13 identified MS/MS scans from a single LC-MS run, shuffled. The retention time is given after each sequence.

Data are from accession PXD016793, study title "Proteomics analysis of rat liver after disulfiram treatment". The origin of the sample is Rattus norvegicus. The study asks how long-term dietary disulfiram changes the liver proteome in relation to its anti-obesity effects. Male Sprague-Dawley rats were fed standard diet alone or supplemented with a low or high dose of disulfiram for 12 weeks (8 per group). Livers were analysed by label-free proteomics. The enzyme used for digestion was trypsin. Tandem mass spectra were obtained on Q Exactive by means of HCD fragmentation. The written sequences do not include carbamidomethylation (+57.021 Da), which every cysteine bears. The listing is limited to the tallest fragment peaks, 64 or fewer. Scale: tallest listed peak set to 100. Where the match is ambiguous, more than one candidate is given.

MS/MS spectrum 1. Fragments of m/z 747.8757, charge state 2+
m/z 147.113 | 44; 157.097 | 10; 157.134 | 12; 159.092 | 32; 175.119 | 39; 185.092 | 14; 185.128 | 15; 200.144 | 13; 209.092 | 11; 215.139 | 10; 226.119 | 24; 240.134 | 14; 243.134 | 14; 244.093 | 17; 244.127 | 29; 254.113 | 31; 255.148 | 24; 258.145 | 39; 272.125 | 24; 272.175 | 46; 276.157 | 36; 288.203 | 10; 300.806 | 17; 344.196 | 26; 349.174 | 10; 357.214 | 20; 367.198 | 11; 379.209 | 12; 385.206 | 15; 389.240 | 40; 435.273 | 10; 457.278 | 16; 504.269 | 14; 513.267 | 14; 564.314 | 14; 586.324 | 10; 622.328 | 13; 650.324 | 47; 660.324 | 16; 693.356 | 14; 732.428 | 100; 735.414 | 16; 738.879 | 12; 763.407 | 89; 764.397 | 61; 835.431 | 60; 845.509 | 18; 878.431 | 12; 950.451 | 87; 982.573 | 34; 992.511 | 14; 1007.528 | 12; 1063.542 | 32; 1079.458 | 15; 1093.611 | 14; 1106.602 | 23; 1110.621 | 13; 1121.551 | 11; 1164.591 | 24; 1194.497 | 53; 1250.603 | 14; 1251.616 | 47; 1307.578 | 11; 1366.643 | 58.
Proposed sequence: KDSTLDAAEEIFR 99%
Annotated peaks: 175.119 is y1, 435.273 is y3, 564.314 is y4, 693.356 is y5, 764.397 is y6, 835.431 is y7, 950.451 is y8, 1063.542 is y9, 1164.591 is y10, 1251.616 is y11, 1366.643 is y12, 244.127 is b2, 660.324 is b6, 226.119 is b2-H2O, 738.879 is parent-H2O(2+), 254.113 is internal AAE-H2O, 272.125 is internal AAE
RT: 97.3 min

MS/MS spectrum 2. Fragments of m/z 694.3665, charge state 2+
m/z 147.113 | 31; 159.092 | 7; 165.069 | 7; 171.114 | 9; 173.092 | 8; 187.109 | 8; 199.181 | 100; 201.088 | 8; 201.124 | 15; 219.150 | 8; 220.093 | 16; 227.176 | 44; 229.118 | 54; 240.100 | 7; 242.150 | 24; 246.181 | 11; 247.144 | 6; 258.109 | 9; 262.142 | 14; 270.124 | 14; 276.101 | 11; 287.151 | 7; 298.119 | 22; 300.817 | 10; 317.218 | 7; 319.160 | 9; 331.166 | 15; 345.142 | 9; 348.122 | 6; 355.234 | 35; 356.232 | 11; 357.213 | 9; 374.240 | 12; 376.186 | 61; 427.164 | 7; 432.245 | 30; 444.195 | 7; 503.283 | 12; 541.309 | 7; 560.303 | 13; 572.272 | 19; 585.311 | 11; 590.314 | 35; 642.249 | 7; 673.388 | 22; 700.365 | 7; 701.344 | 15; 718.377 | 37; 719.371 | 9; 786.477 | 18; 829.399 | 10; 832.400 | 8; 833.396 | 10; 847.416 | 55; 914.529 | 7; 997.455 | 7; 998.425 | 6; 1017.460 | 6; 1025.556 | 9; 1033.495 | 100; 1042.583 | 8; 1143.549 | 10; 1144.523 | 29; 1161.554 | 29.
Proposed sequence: LLQWEQSEQVK 99%
Annotated peaks: 147.113 is y1, 246.181 is y2, 374.240 is y3, 503.283 is y4, 590.314 is y5, 718.377 is y6, 847.416 is y7, 1033.495 is y8, 1161.554 is y9, 227.176 is b2, 355.234 is b3, 541.309 is b4, 356.232 is y3-H2O, 357.213 is y3-NH3, 287.151 is y5-NH3(2+), 700.365 is y6-H2O, 701.344 is y6-NH3, 829.399 is y7-H2O, 1143.549 is y9-H2O, 1144.523 is y9-NH3, 572.272 is y9-H2O(2+), 997.455 is b8-NH3, 199.181 is a2, 240.100 is internal EQ-H2O, 242.150 is internal LQ, 258.109 is internal EQ, 345.142 is internal EQS, 159.092 is imm W
Likely interfering peptide: AEM(+15.99)QQILQGLDK, charge 2, m/z 695.36; its peaks: 201.088 is b2, 262.142 is y2, 348.122 is b3, 432.245 is y4, 560.303 is y5, 673.388 is y6, 786.477 is y7, 914.529 is y8, 1042.583 is y9
RT: 78.5 min

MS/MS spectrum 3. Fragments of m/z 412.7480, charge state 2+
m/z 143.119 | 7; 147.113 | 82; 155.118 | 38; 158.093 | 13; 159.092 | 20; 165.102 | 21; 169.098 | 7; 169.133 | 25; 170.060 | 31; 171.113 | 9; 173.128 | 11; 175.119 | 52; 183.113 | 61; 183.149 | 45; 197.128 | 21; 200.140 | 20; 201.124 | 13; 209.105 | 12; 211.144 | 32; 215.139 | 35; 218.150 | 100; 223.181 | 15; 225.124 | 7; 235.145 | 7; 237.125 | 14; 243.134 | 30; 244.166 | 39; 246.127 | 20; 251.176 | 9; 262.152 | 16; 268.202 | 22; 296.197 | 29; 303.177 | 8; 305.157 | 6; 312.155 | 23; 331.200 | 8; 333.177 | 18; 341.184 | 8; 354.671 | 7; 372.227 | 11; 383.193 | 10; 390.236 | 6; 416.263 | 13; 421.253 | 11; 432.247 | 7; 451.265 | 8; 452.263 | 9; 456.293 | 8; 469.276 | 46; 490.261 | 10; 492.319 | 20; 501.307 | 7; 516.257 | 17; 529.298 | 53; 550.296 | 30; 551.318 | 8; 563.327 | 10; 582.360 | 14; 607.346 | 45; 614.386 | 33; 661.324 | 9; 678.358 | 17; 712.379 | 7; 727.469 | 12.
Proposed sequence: LELPPGAK 95%
Annotated peaks: 147.113 is y1, 218.150 is y2, 372.227 is y4, 469.276 is y5, 235.145 is y5(2+), 582.360 is y6, 243.134 is b2, 607.346 is b6, 200.140 is y2-H2O, 201.124 is y2-NH3, 225.124 is b2-H2O, 215.139 is a2
RT: 62.3 min

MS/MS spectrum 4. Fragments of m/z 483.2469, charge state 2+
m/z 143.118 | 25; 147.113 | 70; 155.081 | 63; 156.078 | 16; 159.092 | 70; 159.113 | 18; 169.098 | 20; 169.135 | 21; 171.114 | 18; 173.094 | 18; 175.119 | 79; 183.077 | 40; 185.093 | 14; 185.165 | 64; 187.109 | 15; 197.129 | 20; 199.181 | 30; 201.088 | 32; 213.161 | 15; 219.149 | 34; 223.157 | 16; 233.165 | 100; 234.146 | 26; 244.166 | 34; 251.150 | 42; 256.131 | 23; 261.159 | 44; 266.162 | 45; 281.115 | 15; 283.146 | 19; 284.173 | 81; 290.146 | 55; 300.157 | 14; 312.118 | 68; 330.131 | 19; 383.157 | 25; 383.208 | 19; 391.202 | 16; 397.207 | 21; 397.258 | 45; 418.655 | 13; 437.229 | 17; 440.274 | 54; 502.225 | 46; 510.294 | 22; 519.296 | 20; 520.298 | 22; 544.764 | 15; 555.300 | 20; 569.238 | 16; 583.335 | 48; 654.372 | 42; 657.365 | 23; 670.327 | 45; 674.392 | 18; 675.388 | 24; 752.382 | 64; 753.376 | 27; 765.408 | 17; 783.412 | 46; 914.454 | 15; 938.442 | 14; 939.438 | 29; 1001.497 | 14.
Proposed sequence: (-17.03)-QAEAWLHK 99%
Annotated peaks: 147.113 is y1, 284.173 is y2, 397.258 is y3, 583.335 is y4, 654.372 is y5, 783.412 is y6, 183.077 is b2, 312.118 is b3, 383.157 is b4, 569.238 is b5, 266.162 is y2-H2O, 765.408 is y6-H2O, 383.208 is y6-H2O(2+), 155.081 is a2, 437.229 is internal WLH, 159.092 is imm W
RT: 73.0 min

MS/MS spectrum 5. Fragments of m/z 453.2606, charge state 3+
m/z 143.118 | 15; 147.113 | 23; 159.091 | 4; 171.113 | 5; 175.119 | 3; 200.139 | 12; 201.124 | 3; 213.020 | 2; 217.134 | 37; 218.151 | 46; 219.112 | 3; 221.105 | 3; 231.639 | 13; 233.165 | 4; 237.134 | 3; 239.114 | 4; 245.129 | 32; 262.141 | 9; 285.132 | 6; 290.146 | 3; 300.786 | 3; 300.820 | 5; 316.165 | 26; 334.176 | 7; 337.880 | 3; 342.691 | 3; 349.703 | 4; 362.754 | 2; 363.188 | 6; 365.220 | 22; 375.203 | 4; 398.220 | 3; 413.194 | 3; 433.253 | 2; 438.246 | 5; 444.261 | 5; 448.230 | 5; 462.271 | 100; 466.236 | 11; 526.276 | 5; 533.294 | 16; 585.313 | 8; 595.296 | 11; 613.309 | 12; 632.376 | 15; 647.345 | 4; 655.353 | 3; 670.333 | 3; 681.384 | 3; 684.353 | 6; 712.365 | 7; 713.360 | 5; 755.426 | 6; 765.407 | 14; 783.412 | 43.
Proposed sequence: AGVHTFLGIPFAK 99%
Annotated peaks: 147.113 is y1, 218.151 is y2, 365.220 is y3, 462.271 is y4, 231.639 is y4(2+), 632.376 is y6, 466.236 is b5, 613.309 is b6, 783.412 is b8, 201.124 is y2-NH3, 444.261 is y4-H2O, 448.230 is b5-H2O, 595.296 is b6-H2O, 765.407 is b8-H2O, 200.139 is a3, 438.246 is a5, 585.313 is a6, 143.118 is internal LG-CO, 171.113 is internal LG, 217.134 is internal PF-CO, 219.112 is internal FA, 221.105 is internal HT-H2O, 237.134 is internal VH, 239.114 is internal HT, 245.129 is internal PF, 316.165 is internal PFA
Likely interfering peptide: GAFHIWIGLTDK, charge 3, m/z 453.25; its peaks: 262.141 is y2, 363.188 is y3, 413.194 is b4, 526.276 is b5, 533.294 is y5
RT: 114.1 min

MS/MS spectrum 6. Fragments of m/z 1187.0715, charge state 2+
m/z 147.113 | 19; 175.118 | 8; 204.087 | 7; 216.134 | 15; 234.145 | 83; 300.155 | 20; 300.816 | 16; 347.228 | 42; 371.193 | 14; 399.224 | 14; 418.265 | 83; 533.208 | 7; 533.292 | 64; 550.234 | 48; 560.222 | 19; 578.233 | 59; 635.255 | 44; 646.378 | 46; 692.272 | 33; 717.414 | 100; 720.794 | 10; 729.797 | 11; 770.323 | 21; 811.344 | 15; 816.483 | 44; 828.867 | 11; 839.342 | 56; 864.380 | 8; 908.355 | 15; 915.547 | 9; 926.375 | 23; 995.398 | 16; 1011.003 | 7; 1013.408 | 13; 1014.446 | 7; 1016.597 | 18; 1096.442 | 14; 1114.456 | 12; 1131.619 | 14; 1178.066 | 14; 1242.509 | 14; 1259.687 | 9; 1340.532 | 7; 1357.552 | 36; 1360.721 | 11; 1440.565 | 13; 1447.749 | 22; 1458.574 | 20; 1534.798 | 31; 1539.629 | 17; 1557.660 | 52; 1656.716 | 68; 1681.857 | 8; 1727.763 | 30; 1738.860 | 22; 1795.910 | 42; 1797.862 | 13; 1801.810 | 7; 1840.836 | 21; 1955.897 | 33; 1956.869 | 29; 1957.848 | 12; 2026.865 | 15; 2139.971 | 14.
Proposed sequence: (-17.03)-QQNSHGGFSSTQDTVVALDALSK 99%
Annotated peaks: 147.113 is y1, 234.145 is y2, 347.228 is y3, 418.265 is y4, 533.292 is y5, 646.378 is y6, 717.414 is y7, 816.483 is y8, 915.547 is y9, 1016.597 is y10, 1131.619 is y11, 1259.687 is y12, 1360.721 is y13, 1447.749 is y14, 1534.798 is y15, 1681.857 is y16, 1738.860 is y17, 1795.910 is y18, 578.233 is b5, 635.255 is b6, 692.272 is b7, 839.342 is b8, 926.375 is b9, 1013.408 is b10, 1114.456 is b11, 1242.509 is b12, 1357.552 is b13, 1458.574 is b14, 729.797 is b14(2+), 1557.660 is b15, 1656.716 is b16, 828.867 is b16(2+), 1727.763 is b17, 864.380 is b17(2+), 1840.836 is b18, 1955.897 is b19, 2139.971 is b21, 216.134 is y2-H2O, 560.222 is b5-H2O, 908.355 is b9-H2O, 995.398 is b10-H2O, 1096.442 is b11-H2O, 1340.532 is b13-NH3, 1440.565 is b14-H2O, 720.794 is b14-H2O(2+), 1539.629 is b15-H2O, 770.323 is b15-H2O(2+), 550.234 is a5, 811.344 is a8, 1178.066 is parent-H2O(2+), 300.155 is internal ALD, 371.193 is internal ALDA, 399.224 is internal VALD
RT: 114.5 min

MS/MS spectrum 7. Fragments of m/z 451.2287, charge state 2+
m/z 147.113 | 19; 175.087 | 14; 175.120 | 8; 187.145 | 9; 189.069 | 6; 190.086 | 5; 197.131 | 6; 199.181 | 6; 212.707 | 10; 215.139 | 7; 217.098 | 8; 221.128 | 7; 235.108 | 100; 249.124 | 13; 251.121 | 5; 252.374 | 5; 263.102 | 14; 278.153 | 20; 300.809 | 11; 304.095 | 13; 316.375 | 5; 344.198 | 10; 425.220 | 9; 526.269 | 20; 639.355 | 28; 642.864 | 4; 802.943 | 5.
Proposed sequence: DFLTFMK 99%
Annotated peaks: 147.113 is y1, 278.153 is y2, 425.220 is y3, 526.269 is y4, 639.355 is y5, 263.102 is b2, 235.108 is a2, 187.145 is internal LT-CO, 197.131 is internal LT-H2O, 215.139 is internal LT, 221.128 is internal TF-CO, 249.124 is internal TF
RT: 116.5 min

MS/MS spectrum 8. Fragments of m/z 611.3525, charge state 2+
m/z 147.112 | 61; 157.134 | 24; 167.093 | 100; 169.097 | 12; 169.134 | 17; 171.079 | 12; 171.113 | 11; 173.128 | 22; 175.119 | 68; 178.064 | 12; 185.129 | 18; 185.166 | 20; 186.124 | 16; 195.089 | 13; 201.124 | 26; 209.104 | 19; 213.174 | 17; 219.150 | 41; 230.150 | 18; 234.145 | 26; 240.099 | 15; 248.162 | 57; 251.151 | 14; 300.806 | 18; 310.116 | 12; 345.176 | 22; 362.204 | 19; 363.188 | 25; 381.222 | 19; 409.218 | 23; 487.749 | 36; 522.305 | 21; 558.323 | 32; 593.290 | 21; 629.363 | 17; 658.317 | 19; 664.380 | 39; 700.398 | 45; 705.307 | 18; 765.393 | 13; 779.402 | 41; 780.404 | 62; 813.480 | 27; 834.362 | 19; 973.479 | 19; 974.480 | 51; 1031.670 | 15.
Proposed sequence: SLAHLAAPVQSK 99%
Annotated peaks: 147.112 is y1, 234.145 is y2, 362.204 is y3, 558.323 is y5, 629.363 is y6, 700.398 is y7, 813.480 is y8, 201.124 is b2, 409.218 is b4, 522.305 is b5, 664.380 is b7, 381.222 is b8(2+), 345.176 is y3-NH3, 173.128 is a2
RT: 58.2 min

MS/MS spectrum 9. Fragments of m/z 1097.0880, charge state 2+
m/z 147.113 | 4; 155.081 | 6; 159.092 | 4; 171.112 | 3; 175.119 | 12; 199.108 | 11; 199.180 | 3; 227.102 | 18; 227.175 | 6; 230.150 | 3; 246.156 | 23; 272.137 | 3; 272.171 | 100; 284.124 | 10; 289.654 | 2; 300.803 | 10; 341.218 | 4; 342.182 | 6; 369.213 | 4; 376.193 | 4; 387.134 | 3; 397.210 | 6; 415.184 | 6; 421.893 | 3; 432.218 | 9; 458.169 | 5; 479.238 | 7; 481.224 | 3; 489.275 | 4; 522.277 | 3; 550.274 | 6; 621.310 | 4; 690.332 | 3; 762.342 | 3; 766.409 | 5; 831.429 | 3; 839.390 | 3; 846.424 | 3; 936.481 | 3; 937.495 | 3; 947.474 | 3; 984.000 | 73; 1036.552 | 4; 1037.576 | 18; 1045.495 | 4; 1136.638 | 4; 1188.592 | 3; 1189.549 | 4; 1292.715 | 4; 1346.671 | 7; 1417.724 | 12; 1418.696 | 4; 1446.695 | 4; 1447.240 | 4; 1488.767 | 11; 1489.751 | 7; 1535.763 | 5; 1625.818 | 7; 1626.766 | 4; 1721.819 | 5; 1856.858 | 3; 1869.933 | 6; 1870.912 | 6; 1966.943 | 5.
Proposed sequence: LIPPFHAASAQLTSLVDADAR 99%
Annotated peaks: 175.119 is y1, 246.156 is y2, 432.218 is y4, 846.424 is y8, 947.474 is y9, 1346.671 is y13, 1417.724 is y14, 1488.767 is y15, 1625.818 is y16, 1869.933 is y18, 984.000 is y19(2+), 227.175 is b2, 522.277 is y10-NH3(2+), 199.180 is a2, 342.182 is internal PPF, 479.238 is internal PPFH, 550.274 is internal PPFHA, 621.310 is internal PPFHAA
RT: 128.4 min

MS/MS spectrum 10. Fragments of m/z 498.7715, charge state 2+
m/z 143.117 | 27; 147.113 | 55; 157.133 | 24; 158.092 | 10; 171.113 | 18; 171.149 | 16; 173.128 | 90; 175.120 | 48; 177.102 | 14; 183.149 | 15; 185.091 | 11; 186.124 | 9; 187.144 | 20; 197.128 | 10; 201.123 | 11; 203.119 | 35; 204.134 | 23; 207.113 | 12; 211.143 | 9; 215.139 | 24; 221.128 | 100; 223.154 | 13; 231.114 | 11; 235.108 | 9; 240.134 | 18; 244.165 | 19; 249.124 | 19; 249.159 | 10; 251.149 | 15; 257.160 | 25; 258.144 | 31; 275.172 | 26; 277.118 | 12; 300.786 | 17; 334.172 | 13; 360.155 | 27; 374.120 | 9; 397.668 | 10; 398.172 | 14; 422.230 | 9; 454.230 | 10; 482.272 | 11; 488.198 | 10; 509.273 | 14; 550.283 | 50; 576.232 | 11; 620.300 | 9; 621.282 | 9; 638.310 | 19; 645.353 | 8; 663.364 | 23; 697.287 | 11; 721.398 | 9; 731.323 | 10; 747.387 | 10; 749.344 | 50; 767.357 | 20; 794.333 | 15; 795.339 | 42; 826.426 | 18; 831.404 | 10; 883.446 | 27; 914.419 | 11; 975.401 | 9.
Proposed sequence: LGYLSSTAGK 99%
Annotated peaks: 147.113 is y1, 204.134 is y2, 275.172 is y3, 550.283 is y6, 663.364 is y7, 826.426 is y8, 883.446 is y9, 171.113 is b2, 334.172 is b3, 186.124 is y2-H2O, 257.160 is y3-H2O, 258.144 is y3-NH3, 645.353 is y7-H2O, 143.117 is a2
RT: 54.0 min

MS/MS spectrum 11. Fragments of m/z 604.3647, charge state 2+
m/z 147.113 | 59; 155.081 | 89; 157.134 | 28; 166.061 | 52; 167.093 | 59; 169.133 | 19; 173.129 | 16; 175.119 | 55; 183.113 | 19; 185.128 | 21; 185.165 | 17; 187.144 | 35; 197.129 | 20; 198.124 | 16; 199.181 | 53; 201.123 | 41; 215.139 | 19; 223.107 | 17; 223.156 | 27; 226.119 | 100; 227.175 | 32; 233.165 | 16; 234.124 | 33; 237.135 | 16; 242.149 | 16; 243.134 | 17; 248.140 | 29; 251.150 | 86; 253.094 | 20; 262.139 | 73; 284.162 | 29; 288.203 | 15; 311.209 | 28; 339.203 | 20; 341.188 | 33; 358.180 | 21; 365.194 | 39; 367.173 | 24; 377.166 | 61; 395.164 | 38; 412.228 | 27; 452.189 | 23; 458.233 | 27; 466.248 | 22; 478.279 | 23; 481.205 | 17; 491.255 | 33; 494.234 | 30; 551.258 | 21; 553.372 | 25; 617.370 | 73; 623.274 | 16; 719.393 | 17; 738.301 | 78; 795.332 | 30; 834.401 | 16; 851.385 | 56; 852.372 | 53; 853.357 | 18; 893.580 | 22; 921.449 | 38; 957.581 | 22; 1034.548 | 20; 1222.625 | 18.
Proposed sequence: IHNLIPIM(+15.99)LK 99%
Annotated peaks: 147.113 is y1, 617.370 is y5, 957.581 is y8, 251.150 is b2, 365.194 is b3, 478.279 is b4, 553.372 is y5-CH4SO, 893.580 is y8-CH4SO, 223.156 is a2
RT: 100.2 min

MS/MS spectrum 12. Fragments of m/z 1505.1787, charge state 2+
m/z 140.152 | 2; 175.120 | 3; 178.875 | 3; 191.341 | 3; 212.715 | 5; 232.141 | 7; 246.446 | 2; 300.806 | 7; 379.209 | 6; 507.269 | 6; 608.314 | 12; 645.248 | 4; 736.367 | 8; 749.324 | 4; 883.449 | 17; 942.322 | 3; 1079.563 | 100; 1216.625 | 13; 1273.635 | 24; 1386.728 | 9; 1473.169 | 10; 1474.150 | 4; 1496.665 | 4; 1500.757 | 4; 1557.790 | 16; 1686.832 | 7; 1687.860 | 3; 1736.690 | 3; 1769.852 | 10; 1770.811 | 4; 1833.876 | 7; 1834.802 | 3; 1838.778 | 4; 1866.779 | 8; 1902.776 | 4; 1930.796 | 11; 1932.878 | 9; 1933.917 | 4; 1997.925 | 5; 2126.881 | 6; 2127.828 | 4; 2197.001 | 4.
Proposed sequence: VGDFNESTYYM(+15.99)EGNLGHPVFQTQFGR 99%
Annotated peaks: 175.120 is y1, 232.141 is y2, 379.209 is y3, 507.269 is y4, 608.314 is y5, 736.367 is y6, 883.449 is y7, 1079.563 is y9, 1216.625 is y10, 1273.635 is y11, 1386.728 is y12, 1500.757 is y13, 1557.790 is y14, 1686.832 is y15, 1833.876 is y16, 749.324 is b7, 1736.690 is b15, 1930.796 is b17, 2126.881 is b19, 645.248 is b6-NH3, 1473.169 is parent-CH4SO(2+), 1496.665 is parent-NH3(2+)
RT: 111.2 min

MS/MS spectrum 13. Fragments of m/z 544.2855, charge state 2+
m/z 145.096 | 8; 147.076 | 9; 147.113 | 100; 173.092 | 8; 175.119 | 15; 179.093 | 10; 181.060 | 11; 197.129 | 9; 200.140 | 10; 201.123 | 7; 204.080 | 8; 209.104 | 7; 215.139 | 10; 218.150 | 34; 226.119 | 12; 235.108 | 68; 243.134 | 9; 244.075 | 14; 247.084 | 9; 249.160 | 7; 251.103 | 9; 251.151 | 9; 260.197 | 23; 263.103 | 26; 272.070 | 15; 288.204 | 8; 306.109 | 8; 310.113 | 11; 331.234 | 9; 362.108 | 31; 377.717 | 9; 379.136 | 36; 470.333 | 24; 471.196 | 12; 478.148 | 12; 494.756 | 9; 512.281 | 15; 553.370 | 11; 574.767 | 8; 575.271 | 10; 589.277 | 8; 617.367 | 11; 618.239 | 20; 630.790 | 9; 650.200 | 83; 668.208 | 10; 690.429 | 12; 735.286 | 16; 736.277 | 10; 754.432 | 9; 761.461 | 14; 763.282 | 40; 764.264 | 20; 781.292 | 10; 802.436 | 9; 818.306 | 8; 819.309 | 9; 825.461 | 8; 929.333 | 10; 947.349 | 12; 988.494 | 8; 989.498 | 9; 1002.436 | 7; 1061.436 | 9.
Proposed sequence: DFAHM(+15.99)PLLK 99%
Annotated peaks: 147.113 is y1, 260.197 is y2, 470.333 is y4, 617.367 is y5, 754.432 is y6, 377.717 is y6(2+), 825.461 is y7, 263.103 is b2, 471.196 is b4, 618.239 is b5, 553.370 is y5-CH4SO, 690.429 is y6-CH4SO, 761.461 is y7-CH4SO, 235.108 is a2, 512.281 is parent-CH4SO(2+)
RT: 71.2 min